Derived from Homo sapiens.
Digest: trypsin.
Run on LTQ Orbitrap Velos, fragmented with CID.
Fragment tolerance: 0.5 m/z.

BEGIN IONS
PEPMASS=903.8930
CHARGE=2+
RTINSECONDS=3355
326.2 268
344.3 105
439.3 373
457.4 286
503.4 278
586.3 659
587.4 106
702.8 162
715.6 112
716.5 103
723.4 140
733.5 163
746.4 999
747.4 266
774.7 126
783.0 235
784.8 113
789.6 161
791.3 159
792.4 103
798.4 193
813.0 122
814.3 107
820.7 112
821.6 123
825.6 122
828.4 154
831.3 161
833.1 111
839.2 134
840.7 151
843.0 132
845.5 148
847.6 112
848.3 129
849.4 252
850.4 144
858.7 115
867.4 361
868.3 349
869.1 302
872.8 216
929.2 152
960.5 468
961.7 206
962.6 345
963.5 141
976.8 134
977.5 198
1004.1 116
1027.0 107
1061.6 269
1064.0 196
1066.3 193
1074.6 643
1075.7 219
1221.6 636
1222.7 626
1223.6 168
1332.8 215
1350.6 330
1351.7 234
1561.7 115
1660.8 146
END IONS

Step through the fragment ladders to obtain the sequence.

The neutral mass is 1805.771 Da for the 2+ precursor at m/z 903.8930.

Stepping through the y ions from the C-terminus, beginning from water plus a proton (19.018):
y 503.4: +484.4 = a gap of unknown composition
y 746.4: +243.0 = a gap consistent with D + K/Q, or E + N, or G + W, or R + S
y 845.5: +99.1 = V
y 960.5: +115.0 = D
y 1074.6: +114.1 = N
y 1221.6: +147.0 = F
y 1350.6: +129.0 = E
The last y ion falls 456.2 short of MH+, which corresponds to a gap of unknown composition

b-ion ladder, read starting at the N-terminus, from a single proton (1.007):
b 344.3: +343.3 = a gap of unknown composition
b 457.4: +113.1 = L/I
b 586.3: +128.9 = E
b 733.5: +147.2 = F
b 962.6: +229.1 = a gap consistent with D + N, or K/Q + T
b 1061.6: +99.0 = V
b 1561.7: +500.1 = a gap of unknown composition
b 1660.8: +99.1 = V
From: last b ion; to: whole peptide (MH+ - H2O); difference: 128.0 = K/Q

Given the precursor mass, the b ion at 1561.7 and the y ion at 503.4 break bonds that are 257.3 apart: a gap consistent with A + W, or E + K/Q, or R + T

These steps get as far as [343.3 Da]LEFNDV[243.0 Da][257.3 Da]V(K/Q), leaving the gaps open. Any L could be I.

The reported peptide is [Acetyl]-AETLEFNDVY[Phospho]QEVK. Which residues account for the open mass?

[Acetyl]-AET weighs 343.138, for the gap of 343.3.
Y[Phospho] weighs 243.030, for the gap of 243.0.
QE weighs 257.101, for the gap of 257.3.
Whole peptide: calculated 1805.776 Da, measured 1805.771.

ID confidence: 99%
Marked peaks: y4 (503.4) | y5 (746.4) | y6 (845.5) | y7 (960.5) | y8 (1074.6) | y9 (1221.6) | y10 (1350.6) | y12²⁺ (783.0) | b3 (344.3) | b4 (457.4) | b5 (586.3) | b6 (733.5) | b8 (962.6) | b9 (1061.6) | b12 (1561.7) | b13 (1660.8) | y6-NH3 (828.4) | b3-H2O (326.2) | b4-H2O (439.3) | y13²⁺ or b7 (847.6) | b5+i (587.4) | y5+i (747.4) | b8+i (963.5) | y8+i (1075.7) | y10+i (1351.7)